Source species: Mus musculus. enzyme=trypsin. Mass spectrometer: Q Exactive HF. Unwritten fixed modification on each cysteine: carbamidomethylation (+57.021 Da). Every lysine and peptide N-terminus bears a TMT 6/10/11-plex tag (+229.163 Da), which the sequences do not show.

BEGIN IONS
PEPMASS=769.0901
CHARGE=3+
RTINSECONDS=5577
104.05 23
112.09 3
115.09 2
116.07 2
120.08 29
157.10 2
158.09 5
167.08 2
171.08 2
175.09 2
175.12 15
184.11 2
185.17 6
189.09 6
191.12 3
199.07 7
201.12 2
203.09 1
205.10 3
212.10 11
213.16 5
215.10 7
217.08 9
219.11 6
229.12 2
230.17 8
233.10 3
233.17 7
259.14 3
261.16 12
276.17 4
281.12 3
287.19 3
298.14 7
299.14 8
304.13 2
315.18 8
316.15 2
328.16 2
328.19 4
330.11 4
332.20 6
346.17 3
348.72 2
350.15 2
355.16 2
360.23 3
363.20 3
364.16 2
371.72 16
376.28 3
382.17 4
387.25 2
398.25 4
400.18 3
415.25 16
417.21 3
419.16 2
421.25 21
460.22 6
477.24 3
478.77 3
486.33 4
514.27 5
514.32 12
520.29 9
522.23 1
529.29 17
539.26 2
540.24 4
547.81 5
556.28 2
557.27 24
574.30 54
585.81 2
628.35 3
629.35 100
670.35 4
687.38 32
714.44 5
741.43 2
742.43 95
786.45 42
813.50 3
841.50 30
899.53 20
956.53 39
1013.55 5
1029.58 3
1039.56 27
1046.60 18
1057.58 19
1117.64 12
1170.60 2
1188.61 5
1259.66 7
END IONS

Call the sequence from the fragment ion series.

The precursor's neutral mass is 2304.248 Da, given m/z 769.0901 and charge 3+.

y series, C-terminal end first, starting from the mass of water plus a proton (19.018):
y1 175.12: +156.10 = R
y2 276.17: +101.05 = T
y3 363.20: +87.03 = S
y4 477.24: +114.04 = N
y5 574.30: +97.06 = P
y6 687.38: +113.08 = L/I
y7 786.45: +99.07 = V
y8 899.53: +113.08 = L/I
y9 1046.60: +147.07 = F
y10 1117.64: +71.04 = A
Remaining mass between the last y ion and MH+: 1187.62 = a gap, not read here

b ladder, starting at 1.007 for a proton, read from the N-terminus:
b1 287.19: +286.18 = G with the terminal +229.16
b2 415.25: +128.06 = Q
b3 514.32: +99.07 = V
b4 629.35: +115.03 = D
b5 742.43: +113.08 = L/I
b6 841.50: +99.07 = V
b7 956.53: +115.03 = D
b8 1057.58: +101.05 = T
b9 1188.61: +131.03 = M
b10 1259.66: +71.05 = A

The matching peptide is GQVDLVDTMAFLVIPNSTR; 2304.235 Da is its calculated mass. Telling L from I takes more than these masses.

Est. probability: 99%
Fragment matches:
104.05,Imm-M
112.09,Imm-R-NH3
120.08,Imm-F
158.09,y1-NH3
171.08,ST-H2O internal
175.09,MA-CO internal
175.12,y1
184.11,PN-CO internal
185.17,LV-CO internal
189.09,ST internal
191.12,AF-CO internal
199.07,DT-H2O internal
201.12,DL-CO internal
203.09,MA internal
205.10,TM-CO internal
212.10,PN internal
213.16,LV internal
215.10,VD internal
217.08,DT internal
219.11,AF internal
229.12,DL internal
230.17,whole tag
233.10,TM internal
233.17,FL-CO internal
259.14,y2-NH3
261.16,FL internal
276.17,y2
281.12,PNS-H2O internal
287.19,b1
298.14,VDT-H2O internal
299.14,PNS internal
304.13,TMA internal
316.15,VDT internal
328.19,VDL internal
332.20,AFL internal
346.17,y3-NH3
350.15,MAF internal
360.23,FLV internal
363.20,y3
387.25,a2
400.18,PNST internal
415.25,b2
419.16,DTMA internal
460.22,y4-NH3
477.24,y4
486.33,a3
514.32,b3
556.28,y5-H2O
557.27,y5-NH3
574.30,y5
629.35,b4
670.35,y6-NH3
687.38,y6
714.44,a5
742.43,b5
786.45,y7
813.50,a6
841.50,b6
899.53,y8
956.53,b7
1029.58,y9-NH3
1039.56,b8-H2O
1046.60,y9
1057.58,b8
1117.64,y10
1170.60,b9-H2O
1188.61,b9
1259.66,b10